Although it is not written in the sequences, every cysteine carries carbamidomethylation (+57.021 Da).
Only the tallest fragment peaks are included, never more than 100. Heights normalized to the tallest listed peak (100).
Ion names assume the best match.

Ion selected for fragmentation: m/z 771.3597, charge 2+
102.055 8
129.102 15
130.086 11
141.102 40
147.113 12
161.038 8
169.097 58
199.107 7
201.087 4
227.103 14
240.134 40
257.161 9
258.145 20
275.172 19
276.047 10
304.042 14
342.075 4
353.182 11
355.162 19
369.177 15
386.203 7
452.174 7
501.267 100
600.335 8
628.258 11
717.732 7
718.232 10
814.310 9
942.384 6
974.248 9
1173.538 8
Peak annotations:
501.267 → y4
169.097 → b2
240.134 → b3
141.102 → a2
258.145 → y2-NH3
275.172 → y2
355.162 → internal-PEQ
129.102 → y1-H2O
369.177 → b4
227.103 → internal-PE
147.113 → y1
130.086 → y1-NH3
628.258 → b7
257.161 → y2-H2O
102.055 → E immonium
1173.538 → y11
600.335 → y5
386.203 → y3-H2O
199.107 → internal-PE-CO
942.384 → b10
201.087 → internal-AE
Top candidate: PAAESGDGEQVPEQK
Posterior probability: 0.99
Molecular formula: C63H100N18O27; Theoretical neutral mass: 1540.7005 Da; Precursor error: +2.8 ppm; Residues the ladder does not order: P1-A2, S5-D7, G8-Q10, P12-E13

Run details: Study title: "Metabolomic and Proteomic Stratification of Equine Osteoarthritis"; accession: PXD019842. Derived from Equus caballus. The proteins had been digested by trypsin. Recorded on Q Exactive.